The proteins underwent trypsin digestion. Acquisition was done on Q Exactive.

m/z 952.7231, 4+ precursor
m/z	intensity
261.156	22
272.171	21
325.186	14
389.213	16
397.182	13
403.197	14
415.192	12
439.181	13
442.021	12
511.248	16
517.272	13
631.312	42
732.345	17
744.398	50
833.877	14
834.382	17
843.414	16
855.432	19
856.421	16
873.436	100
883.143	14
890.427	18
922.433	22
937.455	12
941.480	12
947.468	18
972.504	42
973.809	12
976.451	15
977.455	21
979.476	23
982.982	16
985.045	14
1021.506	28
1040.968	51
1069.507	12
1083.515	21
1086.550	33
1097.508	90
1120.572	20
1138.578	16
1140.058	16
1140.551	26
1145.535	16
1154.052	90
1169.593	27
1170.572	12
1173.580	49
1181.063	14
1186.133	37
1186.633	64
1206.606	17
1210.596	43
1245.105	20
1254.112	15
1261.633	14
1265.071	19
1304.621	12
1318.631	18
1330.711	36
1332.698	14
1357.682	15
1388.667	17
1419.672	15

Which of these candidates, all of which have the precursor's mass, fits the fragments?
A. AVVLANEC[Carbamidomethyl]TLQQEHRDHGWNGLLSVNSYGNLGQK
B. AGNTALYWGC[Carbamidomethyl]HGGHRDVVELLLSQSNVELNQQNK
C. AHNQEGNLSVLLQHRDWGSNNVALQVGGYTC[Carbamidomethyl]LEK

(B)
The b and y ion matches total 1 for A, 19 for B and 1 for C.

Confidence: 0.99
Identified fragments: 261.156 [y2], 389.213 [y3], 517.272 [y4], 631.312 [y5], 744.398 [y6], 873.436 [y7], 972.504 [y8], 1086.550 [y9], 1173.580 [y10], 1388.667 [y12], 1357.682 [y24++], 415.192 [b5], 976.451 [b18++], 1040.968 [b19++], 1097.508 [b20++], 1154.052 [b21++], 1210.596 [b22++], 1254.112 [b23++], 1140.551 [b31+++], 855.432 [y7-H2O], 856.421 [y7-NH3], 397.182 [b5-H2O], 511.248 [b6-NH3], 1145.535 [b21-NH3++], 1245.105 [b23-H2O++]